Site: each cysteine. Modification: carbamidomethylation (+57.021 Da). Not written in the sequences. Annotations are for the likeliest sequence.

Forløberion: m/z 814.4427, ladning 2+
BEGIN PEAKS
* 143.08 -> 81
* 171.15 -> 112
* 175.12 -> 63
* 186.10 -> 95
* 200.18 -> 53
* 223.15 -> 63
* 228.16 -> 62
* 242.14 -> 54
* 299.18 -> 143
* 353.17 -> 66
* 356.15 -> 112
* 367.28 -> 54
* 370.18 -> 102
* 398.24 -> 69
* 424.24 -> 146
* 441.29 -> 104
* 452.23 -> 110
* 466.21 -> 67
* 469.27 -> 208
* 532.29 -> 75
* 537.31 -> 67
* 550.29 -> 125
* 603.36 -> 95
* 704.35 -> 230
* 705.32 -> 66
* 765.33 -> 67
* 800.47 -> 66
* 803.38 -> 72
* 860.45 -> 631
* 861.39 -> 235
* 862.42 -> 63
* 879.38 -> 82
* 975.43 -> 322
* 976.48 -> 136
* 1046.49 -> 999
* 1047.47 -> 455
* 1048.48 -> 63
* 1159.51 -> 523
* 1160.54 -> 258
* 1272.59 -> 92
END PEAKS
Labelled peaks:
| m/z | ion |
|---|---|
| 175.12 | y1 +R |
| 532.29 | y5 |
| 603.36 | y6 +A |
| 704.35 | y7 +T |
| 803.38 | y8 +V |
| 860.45 | y9 +G |
| 975.43 | y10 +D |
| 1046.49 | y11 +A |
| 1159.51 | y12 +I |
| 1272.59 | y13 +L |
| 171.15 | b2 +AV |
| 242.14 | b3 +A |
| 356.15 | b4 +N |
| 469.27 | b5 +L |
| 452.23 | b5-NH3 |
| 143.08 | a2 |
| 441.29 | a5 |
| 705.32 | y7 13C |
| 861.39 | y9 13C |
| 976.48 | y10 13C |
| 1047.47 | y11 13C |
| 1160.54 | y12 13C |
Best hit: AVANLIADGVTASNVGR
How sure: secure
Other contenders: nothing close
PTMs: none
Formula: C68H118N22O24
Monoisotopic mass: 1626.8689 Da
Mass error: +1.2 ppm
Intensity explained: 78%
From protein: Alanine--tRNA ligase (alaS, Q10VG8)
Organism: Trichodesmium erythraeum
Stretches of unproven order: A1-V2, S13-G16

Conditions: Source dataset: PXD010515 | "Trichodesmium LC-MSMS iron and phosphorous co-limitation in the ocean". Sample source (organism): Trichodesmium erythraeum IMS101. The sample: strain: IMS101. Proteins were cut into peptides with trypsin. Spectrometer: Orbitrap Fusion. Fragments were measured at unit resolution, so match them within 0.5 m/z.